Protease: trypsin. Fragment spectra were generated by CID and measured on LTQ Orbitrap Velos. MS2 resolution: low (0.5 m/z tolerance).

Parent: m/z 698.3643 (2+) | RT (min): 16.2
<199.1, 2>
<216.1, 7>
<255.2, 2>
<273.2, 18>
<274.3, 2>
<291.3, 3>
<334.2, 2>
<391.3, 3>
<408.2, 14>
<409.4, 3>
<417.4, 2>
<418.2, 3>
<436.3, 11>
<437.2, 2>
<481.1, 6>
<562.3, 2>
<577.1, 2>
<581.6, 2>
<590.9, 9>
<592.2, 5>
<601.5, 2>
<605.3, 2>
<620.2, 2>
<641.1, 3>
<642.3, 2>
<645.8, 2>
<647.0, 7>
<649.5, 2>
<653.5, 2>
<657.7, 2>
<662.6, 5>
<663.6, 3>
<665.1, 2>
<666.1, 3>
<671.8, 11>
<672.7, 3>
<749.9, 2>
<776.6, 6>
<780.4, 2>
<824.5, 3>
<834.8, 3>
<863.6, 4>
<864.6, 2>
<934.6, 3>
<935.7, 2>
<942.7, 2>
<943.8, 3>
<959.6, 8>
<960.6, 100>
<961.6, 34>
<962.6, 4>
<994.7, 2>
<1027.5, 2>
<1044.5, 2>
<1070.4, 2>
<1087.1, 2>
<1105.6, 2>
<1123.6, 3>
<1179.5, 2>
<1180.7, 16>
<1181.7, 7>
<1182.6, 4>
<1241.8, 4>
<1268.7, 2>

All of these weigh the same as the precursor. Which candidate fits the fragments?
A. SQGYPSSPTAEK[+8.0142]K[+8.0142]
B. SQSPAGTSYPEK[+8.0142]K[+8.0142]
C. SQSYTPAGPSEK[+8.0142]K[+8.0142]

It's A: SQGYPSSPTAEK[+8.0142]K[+8.0142]. For the b and y ions, the match counts are 16 for A, 6 for B and 6 for C.

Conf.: firm
Ions assigned: y9 = 960.6, y9 iso1 = 961.6, b3 = 273.2, y11 = 1180.7, a4 = 408.2, b4 = 436.3, y11^2 = 590.9, b10-NH3 = 959.6, y11 iso1 = 1181.7, b2 = 216.1, y7 = 776.6, y8 = 863.6, b12 = 1241.8, y2 = 291.3, y10 = 1123.6, b4-H2O = 418.2, b6 = 620.2, b3-H2O = 255.2, y10^2 = 562.3, b2-NH3 = 199.1, b4 iso1 = 437.2, y8 iso1 = 864.6